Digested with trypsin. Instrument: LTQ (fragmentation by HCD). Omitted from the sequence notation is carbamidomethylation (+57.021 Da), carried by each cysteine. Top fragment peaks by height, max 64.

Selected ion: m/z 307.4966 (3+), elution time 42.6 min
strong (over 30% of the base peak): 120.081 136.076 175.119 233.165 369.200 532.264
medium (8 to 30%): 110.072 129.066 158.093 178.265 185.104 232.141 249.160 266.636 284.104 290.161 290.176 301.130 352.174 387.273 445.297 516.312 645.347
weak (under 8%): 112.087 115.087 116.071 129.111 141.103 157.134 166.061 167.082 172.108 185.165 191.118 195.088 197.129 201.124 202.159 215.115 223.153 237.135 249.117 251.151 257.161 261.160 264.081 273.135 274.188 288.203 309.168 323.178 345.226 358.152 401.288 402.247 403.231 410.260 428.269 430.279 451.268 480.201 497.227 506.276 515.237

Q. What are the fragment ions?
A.
175.119	y1 +R
232.141	y2 +G
369.200	y3 +H
185.104	y3^2+
532.264	y4 +Y
266.636	y4^2+
645.347	y5 +I
323.178	y5^2+
129.066	b2 +GA
158.093	y1-NH3
215.115	y2-NH3
352.174	y3-NH3
515.237	y4-NH3
195.088	HG internal
233.165	FI-CO internal
261.160	FI internal
273.135	YH-CO internal
301.130	YH internal
358.152	YHG internal
110.072	immonium H
112.087	immonium R-NH3
120.081	immonium F
136.076	immonium Y

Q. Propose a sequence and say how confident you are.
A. GAFIYHGR (prob. 0.99)

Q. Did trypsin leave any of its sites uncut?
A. None.

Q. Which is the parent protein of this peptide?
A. Large ribosomal subunit protein uL18 (rplR, Q2K9K0), residues 98 to 105.

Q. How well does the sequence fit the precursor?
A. Using the theoretical m/z of 307.4961, one obtains an error of +1.7 ppm.

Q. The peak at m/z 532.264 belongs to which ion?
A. You are looking at y4 at m/z 532.264, which corresponds to the last 4 residues (YHGR), charge 1+.